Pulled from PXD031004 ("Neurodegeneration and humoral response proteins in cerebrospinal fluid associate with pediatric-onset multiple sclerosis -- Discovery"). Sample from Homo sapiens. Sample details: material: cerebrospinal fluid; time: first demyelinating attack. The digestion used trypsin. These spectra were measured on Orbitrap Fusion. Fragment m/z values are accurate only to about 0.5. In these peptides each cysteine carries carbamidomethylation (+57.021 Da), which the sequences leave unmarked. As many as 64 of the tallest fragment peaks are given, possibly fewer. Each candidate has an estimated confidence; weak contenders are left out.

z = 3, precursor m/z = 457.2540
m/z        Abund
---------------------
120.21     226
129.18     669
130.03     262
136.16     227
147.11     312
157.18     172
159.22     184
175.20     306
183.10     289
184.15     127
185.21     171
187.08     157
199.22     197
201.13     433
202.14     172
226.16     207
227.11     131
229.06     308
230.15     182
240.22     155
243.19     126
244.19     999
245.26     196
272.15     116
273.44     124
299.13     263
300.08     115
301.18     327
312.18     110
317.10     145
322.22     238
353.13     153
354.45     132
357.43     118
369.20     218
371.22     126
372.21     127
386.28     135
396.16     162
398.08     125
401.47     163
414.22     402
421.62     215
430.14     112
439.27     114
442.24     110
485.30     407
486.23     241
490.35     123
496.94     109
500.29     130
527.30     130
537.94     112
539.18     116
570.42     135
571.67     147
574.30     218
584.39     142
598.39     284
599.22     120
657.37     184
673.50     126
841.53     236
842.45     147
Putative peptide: LDNSVAIHYIPK (90%)
PTMs: none; Elemental formula: C63H100N16O18; Monoisotopic mass: 1368.7402 Da; Precursor mass error: +0.0 ppm; Matched intensity: 31%; Bond coverage: 6 of 11; Stretches of unproven order: L1-D2, N3-S4, A6-I7, H8-I10
Peak identities: 244.19 y2, 129.18 y1-H2O, 201.13 a2, 147.11 y1, 229.06 b2, 841.53 y7, 136.16 imm(Y), 226.16 y2-H2O, 657.37 y5, 571.67 y10++, 842.45 y7 isotope, 357.43 b7++ or y3, 430.14 b4